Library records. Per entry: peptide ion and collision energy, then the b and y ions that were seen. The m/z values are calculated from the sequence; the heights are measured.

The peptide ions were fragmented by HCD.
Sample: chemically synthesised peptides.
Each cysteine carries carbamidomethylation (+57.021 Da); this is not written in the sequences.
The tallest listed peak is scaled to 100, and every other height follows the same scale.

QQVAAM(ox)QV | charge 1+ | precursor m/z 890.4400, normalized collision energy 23
	246.1448 : 22 "y2"
	257.1244 : 9 "b2"
	356.1928 : 28 "b3"
	393.1802 : 96 "y3"
	427.2299 : 38 "b4"
	464.2173 : 59 "y4"
	498.2671 : 56 "b5"
	535.2545 : 100 "y5"
	634.3229 : 93 "y6"
	645.3025 : 94 "b6"
	762.3815 : 6 "y7"
	773.3610 : 83 "b7"

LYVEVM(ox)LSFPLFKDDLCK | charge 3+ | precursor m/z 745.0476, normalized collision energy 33
	147.1128 : 25 "y1"
	277.1547 : 84 "b2"
	307.1435 : 19 "y2"
	376.2231 : 8 "b3"
	420.2275 : 7 "y3"
	535.2545 : 7 "y4"
	568.2944 : 25 "y9 2+"
	641.8287 : 13 "y10 2+"
	650.2814 : 6 "y5"
	685.3447 : 15 "y11 2+"
	741.8867 : 16 "y12 2+"
	778.3763 : 100 "y6"
	815.4044 : 16 "y13 2+"
	864.9386 : 14 "y14 2+"
	925.4448 : 19 "y7"
	929.4599 : 6 "y15 2+"
	978.9941 : 12 "y16 2+"
	1038.5288 : 7 "y8"
	1135.5817 : 78 "y9"
	1282.6500 : 15 "y10"
	1369.6820 : 25 "y11"
	1482.7661 : 7 "y12"

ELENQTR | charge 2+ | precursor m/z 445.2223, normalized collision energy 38
	175.1190 : 75 "y1"
	243.1339 : 11 "b2"
	276.1666 : 38 "y2"
	404.2252 : 27 "y3"
	518.2681 : 96 "y4"
	647.3107 : 100 "y5"

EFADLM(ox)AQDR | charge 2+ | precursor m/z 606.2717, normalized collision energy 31
	175.1190 : 24 "y1"
	277.1183 : 27 "b2"
	290.1459 : 20 "y2"
	318.6421 : 4 "y5 2+"
	348.1554 : 3 "b3"
	375.1842 : 15 "y6 2+"
	418.2045 : 26 "y3"
	432.6976 : 2 "y7 2+"
	463.1823 : 5 "b4"
	468.2162 : 4 "y8 2+"
	489.2416 : 100 "y4"
	541.7504 : 3 "y9 2+"
	576.2664 : 3 "b5"
	636.2770 : 85 "y5"
	749.3610 : 48 "y6"
	864.3880 : 64 "y7"
	935.4251 : 69 "y8"
	1082.4935 : 2 "y9"

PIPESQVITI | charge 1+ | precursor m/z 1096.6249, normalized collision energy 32
	211.1441 : 29 "b2"
	233.1496 : 4 "y2"
	308.1969 : 4 "b3"
	346.2336 : 3 "y3"
	437.2395 : 20 "b4"
	652.3301 : 43 "b6"
	751.3985 : 100 "b7"
	864.4825 : 33 "b8"
	886.4880 : 30 "y8"
	965.5302 : 20 "b9"

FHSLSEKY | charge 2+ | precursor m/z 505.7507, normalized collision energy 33
	182.0812 : 27 "y1"
	285.1346 : 100 "b2"
	310.1761 : 24 "y2"
	320.1711 : 1 "y5 2+"
	372.1666 : 18 "b3"
	415.2138 : 3 "b7 2+"
	432.2165 : 32 "y7 2+"
	439.2187 : 4 "y3"
	485.2507 : 5 "b4"
	526.2507 : 10 "y4"
	572.2827 : 6 "b5"
	639.3348 : 6 "y5"
	701.3253 : 10 "b6"
	726.3668 : 35 "y6"
	829.4203 : 4 "b7"
	863.4258 : 4 "y7"